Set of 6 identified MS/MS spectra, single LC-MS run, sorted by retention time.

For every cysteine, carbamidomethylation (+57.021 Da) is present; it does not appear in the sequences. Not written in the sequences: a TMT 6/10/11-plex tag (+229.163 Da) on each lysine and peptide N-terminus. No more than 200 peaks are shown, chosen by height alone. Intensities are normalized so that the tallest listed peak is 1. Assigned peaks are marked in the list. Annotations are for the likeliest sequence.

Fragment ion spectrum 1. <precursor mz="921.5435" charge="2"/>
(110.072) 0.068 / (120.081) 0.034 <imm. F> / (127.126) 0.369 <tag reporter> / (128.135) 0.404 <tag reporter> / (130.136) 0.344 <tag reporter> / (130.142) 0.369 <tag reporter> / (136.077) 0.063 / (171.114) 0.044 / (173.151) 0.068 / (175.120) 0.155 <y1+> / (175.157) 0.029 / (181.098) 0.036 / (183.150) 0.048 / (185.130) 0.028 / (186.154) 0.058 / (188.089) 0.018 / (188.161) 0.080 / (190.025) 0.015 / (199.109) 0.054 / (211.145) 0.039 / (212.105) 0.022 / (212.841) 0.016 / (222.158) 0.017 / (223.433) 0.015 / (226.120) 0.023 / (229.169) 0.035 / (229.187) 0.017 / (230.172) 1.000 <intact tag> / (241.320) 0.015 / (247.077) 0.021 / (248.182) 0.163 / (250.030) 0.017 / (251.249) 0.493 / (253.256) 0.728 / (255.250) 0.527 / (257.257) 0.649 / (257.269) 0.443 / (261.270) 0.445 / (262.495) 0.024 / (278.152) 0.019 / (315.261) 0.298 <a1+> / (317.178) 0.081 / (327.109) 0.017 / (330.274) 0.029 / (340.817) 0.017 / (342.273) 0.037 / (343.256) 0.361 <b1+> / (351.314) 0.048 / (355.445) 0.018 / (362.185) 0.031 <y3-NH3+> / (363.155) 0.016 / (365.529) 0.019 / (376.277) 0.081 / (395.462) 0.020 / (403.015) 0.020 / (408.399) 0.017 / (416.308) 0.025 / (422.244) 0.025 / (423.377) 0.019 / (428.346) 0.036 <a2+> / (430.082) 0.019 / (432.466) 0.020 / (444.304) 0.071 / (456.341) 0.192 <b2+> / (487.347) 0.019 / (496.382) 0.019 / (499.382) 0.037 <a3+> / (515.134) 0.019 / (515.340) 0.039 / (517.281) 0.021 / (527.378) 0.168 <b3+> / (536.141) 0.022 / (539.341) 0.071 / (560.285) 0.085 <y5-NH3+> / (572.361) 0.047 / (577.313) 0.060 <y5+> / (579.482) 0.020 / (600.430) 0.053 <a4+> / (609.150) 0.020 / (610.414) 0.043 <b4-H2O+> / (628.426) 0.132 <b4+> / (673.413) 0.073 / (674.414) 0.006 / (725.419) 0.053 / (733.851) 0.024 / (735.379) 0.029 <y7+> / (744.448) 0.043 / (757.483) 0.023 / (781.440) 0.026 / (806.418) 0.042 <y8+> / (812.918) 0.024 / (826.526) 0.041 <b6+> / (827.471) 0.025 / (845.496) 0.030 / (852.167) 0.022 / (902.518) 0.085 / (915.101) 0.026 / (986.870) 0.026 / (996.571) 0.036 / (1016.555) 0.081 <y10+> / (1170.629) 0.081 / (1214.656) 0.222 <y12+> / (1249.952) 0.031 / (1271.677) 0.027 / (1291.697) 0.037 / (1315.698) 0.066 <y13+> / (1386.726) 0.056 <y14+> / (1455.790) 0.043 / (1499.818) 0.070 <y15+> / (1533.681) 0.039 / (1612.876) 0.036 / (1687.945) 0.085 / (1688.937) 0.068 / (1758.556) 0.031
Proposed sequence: LLATPTPIAGTPTGFR
Confidence: confident, 99%
Elemental formula: C82[13C]4H141N20[15N]O23
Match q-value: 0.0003
From protein: Splicing factor 3B subunit 1 (MGAL_10B092349B, A0A8B6BL43)
Taxon: Mytilus galloprovincialis

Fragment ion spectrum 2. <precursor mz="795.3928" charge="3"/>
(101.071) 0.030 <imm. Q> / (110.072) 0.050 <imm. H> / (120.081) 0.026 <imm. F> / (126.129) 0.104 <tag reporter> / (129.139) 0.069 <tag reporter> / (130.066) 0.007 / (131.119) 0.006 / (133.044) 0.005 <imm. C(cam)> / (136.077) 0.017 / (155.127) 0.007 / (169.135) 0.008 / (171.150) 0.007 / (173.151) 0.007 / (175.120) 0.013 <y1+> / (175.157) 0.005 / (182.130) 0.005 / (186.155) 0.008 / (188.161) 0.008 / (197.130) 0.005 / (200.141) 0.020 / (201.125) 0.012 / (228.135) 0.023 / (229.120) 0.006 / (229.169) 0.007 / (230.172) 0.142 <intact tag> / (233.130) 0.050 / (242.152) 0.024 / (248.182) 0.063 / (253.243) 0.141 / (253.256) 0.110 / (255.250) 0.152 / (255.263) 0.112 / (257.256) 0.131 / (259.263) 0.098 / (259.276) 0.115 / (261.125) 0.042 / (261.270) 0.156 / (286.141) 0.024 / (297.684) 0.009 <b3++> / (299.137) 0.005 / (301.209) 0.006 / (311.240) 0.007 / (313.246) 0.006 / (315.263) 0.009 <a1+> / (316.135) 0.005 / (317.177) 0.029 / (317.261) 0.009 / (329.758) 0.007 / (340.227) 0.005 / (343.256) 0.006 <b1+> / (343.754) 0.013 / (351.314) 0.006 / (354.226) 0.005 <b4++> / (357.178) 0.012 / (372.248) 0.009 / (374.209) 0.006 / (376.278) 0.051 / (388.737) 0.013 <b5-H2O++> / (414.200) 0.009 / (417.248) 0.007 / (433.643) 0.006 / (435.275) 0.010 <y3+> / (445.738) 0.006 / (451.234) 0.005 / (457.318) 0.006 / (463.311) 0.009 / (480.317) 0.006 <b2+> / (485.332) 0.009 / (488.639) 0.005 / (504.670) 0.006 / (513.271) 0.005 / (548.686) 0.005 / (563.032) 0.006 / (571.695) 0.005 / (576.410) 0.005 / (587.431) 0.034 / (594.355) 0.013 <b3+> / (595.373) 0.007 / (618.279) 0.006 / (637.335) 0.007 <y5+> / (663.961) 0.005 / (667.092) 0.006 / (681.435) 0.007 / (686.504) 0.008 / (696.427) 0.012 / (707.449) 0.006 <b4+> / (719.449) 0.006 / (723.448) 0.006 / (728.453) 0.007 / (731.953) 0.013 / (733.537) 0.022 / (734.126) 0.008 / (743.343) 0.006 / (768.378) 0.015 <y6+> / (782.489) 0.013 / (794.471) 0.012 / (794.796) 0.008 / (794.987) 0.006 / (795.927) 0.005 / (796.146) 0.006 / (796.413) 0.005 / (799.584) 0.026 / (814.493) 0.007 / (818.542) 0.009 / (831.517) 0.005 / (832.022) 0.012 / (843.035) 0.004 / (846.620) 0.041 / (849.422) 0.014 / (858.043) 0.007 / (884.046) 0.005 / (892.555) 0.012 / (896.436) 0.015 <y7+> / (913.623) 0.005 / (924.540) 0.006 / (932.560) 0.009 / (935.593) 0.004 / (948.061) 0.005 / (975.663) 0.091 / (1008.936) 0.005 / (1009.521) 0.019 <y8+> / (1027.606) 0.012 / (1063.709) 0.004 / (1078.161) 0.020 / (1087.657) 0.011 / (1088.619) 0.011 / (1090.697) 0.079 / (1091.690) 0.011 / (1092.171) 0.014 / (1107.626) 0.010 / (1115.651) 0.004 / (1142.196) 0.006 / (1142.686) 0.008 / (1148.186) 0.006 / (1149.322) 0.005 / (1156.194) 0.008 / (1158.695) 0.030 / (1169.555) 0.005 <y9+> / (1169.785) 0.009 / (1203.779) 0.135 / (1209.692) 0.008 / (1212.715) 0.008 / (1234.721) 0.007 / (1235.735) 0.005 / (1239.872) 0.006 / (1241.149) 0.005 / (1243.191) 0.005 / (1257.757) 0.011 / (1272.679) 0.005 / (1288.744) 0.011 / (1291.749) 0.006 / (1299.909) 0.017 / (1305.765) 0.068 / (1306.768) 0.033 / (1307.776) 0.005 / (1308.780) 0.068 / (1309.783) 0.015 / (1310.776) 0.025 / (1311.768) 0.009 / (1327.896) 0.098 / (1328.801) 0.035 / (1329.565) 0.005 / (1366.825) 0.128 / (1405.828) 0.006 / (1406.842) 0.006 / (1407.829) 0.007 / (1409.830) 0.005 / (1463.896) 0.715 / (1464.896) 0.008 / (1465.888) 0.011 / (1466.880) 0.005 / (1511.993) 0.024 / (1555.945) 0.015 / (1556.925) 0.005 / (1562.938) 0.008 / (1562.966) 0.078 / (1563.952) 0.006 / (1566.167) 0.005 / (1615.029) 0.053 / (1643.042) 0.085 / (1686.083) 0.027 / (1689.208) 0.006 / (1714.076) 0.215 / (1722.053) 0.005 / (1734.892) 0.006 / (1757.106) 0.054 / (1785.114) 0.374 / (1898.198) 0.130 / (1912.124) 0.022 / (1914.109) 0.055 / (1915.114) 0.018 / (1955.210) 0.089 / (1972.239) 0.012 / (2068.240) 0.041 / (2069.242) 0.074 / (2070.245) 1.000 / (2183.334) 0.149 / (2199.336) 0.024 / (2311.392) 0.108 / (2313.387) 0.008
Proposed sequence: IHNLSFNCCLQMSDLFR
Confidence: fairly confident, 90%
Elemental formula: C100[13C]4H163N28[15N]O29S3
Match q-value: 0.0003
From protein: Protein transport protein SEC24 (MGAL_10B011576, A0A8B6CK18)
Taxon: Mytilus galloprovincialis
Apparently also in the isolation window: KVINGKPSMAAIGDLQVVPYLDELKK, charge 5, m/z 795.29; its peaks: 376.278 = y1+; 686.504 = b2+; 733.537 = y2+; 799.584 = b3+; 846.620 = y3+; 975.663 = y4+; 1090.697 = y5+; 1203.779 = y6+; 1463.896 = y8+; 1511.993 = b8+; 1562.966 = y9+; 1643.042 = b9+; 1714.076 = b10+; 1785.114 = b11+; 1898.198 = b12+; 1955.210 = b13+; 2070.245 = b14+; 2183.334 = b15+; 2311.392 = b16+

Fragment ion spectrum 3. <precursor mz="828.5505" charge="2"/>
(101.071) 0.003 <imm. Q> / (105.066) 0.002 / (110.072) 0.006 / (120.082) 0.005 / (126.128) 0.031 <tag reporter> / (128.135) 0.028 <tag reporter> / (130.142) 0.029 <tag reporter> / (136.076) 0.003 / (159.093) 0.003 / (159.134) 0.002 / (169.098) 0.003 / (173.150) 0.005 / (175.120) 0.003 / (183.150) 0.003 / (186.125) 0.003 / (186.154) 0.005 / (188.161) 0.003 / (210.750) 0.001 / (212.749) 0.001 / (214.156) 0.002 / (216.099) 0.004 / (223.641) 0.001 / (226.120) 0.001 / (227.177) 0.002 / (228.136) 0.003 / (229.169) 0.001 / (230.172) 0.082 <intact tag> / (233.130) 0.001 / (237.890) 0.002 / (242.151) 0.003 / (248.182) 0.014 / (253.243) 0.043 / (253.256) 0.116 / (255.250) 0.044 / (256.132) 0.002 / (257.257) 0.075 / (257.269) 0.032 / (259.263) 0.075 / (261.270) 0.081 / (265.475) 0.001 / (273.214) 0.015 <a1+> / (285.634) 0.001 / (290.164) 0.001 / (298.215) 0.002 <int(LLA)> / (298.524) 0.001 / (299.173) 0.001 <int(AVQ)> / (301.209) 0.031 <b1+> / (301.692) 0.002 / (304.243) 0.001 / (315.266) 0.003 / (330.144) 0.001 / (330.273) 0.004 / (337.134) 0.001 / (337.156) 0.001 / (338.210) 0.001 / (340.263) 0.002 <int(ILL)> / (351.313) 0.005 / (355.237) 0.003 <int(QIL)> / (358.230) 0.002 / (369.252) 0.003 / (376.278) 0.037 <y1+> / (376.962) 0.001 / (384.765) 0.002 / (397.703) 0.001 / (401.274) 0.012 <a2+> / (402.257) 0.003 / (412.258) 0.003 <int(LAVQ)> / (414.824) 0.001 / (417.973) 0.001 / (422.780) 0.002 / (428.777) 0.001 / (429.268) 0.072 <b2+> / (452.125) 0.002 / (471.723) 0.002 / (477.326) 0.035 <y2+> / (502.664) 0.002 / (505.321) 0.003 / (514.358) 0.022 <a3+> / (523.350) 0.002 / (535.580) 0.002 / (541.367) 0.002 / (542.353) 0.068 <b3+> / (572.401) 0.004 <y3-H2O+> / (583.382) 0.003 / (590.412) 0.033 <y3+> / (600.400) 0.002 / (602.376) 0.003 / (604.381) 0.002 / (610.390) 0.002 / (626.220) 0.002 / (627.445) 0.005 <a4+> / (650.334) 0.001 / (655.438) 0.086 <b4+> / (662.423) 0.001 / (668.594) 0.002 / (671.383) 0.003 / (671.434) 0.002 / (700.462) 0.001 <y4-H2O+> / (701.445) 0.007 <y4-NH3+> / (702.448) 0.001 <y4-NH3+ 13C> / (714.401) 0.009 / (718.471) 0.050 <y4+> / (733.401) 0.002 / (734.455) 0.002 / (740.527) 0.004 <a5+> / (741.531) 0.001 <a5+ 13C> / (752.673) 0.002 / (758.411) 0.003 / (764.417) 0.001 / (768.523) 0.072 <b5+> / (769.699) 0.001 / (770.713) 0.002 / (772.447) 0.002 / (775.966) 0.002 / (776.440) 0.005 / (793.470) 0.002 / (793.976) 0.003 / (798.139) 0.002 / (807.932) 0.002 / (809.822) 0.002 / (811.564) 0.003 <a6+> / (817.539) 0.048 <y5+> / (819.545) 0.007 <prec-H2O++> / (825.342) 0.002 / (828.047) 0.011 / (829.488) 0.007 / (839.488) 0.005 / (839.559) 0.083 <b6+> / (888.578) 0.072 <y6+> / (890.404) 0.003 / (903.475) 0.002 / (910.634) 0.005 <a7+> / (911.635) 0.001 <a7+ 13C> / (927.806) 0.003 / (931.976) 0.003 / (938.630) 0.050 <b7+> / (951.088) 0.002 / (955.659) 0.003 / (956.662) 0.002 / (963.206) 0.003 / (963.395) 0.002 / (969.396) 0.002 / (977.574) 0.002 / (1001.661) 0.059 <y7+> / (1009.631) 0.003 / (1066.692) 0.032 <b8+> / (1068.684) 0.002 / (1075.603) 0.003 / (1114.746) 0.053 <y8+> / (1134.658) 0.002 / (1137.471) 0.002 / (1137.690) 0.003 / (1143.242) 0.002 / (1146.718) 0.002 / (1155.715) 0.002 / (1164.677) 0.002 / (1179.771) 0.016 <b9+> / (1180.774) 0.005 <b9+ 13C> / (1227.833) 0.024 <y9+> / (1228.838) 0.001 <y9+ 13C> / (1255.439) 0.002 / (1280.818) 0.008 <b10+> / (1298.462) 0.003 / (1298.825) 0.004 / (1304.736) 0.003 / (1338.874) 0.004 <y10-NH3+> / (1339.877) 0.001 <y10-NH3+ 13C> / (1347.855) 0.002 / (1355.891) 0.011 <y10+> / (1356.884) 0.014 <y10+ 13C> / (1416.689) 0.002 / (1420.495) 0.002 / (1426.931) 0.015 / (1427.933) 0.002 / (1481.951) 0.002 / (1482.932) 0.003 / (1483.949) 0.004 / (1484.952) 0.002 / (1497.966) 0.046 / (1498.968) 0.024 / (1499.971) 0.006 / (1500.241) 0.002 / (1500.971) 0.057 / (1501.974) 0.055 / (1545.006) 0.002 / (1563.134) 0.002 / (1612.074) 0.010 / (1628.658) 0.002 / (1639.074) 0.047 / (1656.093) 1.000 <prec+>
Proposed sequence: AQILLAVQLTK
Confidence: confident, 99%
Elemental formula: C71[13C]8H140N16[15N]2O19
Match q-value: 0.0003
From protein: T-complex protein 1 subunit epsilon (MGAL_10B076912, A0A8B6BGH3)
Taxon: Mytilus galloprovincialis

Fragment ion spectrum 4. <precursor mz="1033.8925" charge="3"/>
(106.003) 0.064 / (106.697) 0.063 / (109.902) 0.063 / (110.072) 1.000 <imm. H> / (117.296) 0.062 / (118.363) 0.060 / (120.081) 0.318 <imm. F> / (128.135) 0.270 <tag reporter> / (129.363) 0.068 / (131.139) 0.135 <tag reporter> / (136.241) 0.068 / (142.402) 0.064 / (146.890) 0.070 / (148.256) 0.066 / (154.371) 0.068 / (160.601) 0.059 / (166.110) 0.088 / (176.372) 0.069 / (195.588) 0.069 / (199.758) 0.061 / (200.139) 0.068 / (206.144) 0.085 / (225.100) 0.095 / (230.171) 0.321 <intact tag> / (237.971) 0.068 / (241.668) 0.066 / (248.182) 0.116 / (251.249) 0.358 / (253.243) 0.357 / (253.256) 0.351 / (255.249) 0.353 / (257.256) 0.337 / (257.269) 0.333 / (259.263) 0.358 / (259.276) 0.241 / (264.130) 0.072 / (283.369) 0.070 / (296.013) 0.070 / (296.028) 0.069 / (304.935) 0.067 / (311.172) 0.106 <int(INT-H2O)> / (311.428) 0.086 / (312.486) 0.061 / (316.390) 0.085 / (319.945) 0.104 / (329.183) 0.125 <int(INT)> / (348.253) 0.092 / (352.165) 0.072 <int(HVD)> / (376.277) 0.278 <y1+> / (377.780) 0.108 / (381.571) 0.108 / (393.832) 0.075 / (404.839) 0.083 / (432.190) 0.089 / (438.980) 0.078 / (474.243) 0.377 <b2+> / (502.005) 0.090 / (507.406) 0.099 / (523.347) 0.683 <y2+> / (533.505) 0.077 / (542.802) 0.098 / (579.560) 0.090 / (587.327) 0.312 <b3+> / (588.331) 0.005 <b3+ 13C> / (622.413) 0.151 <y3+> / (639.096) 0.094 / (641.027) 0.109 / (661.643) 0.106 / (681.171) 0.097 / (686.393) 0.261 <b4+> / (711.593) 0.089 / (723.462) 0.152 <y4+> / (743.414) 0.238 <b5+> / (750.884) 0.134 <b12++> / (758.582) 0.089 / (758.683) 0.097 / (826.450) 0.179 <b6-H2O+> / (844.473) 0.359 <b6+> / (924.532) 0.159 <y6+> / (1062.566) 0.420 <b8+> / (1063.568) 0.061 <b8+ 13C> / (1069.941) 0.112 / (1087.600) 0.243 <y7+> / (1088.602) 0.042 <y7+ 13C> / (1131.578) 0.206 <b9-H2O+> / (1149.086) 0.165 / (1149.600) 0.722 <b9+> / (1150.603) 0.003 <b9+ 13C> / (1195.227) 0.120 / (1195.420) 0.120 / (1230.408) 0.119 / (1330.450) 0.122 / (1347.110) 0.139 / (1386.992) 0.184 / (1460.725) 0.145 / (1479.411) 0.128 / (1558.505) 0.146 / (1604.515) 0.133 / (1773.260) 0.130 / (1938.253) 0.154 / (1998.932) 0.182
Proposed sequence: EDIVGTFASHVDAINTIYSNTVFK
Confidence: confident, 99%
Elemental formula: C135[13C]8H221N31[15N]2O43
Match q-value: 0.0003
From protein: ADAM10 endopeptidase (MGAL_10B037494, A0A8B6G2M1)
Taxon: Mytilus galloprovincialis

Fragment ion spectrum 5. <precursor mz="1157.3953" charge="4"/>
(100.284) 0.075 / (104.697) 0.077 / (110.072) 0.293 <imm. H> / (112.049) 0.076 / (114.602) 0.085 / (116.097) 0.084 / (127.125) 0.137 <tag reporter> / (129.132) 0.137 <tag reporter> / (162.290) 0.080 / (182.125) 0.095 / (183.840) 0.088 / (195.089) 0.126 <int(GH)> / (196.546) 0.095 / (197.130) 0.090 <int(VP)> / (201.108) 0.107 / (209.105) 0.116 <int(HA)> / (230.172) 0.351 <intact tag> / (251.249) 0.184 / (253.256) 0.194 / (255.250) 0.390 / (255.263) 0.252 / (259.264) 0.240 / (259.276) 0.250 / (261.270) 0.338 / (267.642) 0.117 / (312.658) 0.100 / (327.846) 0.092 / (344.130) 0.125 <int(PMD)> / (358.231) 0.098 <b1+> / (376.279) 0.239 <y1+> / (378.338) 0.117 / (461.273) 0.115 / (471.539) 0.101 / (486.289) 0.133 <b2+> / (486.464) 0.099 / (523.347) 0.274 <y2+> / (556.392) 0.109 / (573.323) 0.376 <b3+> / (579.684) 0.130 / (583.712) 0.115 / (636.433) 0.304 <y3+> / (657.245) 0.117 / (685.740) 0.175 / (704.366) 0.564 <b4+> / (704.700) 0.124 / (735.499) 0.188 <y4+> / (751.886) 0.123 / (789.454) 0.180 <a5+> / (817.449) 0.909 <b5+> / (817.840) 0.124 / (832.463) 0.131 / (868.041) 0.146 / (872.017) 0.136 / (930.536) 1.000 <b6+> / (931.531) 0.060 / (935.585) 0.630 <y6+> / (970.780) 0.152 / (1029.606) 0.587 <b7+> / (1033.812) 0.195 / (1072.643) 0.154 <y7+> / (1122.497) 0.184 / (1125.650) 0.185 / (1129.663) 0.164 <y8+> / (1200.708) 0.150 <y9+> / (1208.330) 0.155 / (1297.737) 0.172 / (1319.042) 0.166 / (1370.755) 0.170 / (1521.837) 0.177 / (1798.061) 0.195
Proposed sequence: QQSMILVPMDTPGVTIVRPLTVFGYLDQPAGHAEVLFK
Confidence: fairly confident, 90%
Elemental formula: C207[13C]8H343N49[15N]2O57S2
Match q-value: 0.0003
From protein: Acyl-CoA dehydrogenase family member 10 (MGAL_10B045120, A0A8B6H501)
Taxon: Mytilus galloprovincialis

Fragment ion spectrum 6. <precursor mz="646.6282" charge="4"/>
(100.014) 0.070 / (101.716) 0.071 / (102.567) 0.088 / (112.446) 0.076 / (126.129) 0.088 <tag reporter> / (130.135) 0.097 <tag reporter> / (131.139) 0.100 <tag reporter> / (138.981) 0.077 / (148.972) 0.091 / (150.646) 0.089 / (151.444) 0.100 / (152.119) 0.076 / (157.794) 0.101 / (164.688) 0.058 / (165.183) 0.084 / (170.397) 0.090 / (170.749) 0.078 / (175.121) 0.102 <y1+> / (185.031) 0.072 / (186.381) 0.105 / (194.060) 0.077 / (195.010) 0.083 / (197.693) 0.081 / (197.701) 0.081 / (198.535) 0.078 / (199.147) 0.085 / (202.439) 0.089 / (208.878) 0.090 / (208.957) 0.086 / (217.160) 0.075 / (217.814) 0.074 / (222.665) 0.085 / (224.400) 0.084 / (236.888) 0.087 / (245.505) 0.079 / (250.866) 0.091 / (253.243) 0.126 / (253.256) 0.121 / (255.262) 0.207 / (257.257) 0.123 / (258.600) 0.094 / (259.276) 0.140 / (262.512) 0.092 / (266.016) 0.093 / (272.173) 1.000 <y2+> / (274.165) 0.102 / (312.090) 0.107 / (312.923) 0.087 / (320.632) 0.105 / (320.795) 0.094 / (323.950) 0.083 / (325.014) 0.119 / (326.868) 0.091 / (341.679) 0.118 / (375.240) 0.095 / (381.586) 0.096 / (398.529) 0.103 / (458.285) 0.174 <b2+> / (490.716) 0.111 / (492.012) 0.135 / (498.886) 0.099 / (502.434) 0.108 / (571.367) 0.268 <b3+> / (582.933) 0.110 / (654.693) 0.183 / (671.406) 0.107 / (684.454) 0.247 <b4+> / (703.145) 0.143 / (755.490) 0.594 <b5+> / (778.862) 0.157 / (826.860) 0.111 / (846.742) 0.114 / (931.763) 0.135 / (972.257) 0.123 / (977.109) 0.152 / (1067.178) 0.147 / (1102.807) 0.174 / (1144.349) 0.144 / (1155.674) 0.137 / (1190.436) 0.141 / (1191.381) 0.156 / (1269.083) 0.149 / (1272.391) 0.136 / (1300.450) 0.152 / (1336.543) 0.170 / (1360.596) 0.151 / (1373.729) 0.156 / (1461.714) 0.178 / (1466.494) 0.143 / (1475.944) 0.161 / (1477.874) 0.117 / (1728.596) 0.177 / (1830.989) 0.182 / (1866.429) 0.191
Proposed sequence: EVLLALVSLLSENKDNDPR
Confidence: fairly confident, 90%
Elemental formula: C108[13C]8H197N27[15N]2O36
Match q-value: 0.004
From protein: Carboxypeptidase E (MGAL_10B082010, A0A8B6EQP5)
Taxon: Mytilus galloprovincialis

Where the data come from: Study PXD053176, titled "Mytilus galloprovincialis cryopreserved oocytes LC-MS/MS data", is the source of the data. Sample origin: Mytilus galloprovincialis. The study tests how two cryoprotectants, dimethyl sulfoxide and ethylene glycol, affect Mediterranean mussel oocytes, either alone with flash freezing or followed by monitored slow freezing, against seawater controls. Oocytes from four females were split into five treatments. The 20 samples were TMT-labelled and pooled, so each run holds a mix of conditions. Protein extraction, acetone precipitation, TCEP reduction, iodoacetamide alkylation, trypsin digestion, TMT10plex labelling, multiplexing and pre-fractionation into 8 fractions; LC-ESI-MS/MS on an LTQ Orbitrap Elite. Sample conditions: material: oocytes; multiplexed conditions: seawater control, DMSO 1.5 M, ethylene glycol 1.5 M, each cryoprotectant with flash freezing or monitored slow freezing; fraction: 8. The digestion used trypsin. Spectrometer: LTQ Orbitrap Elite.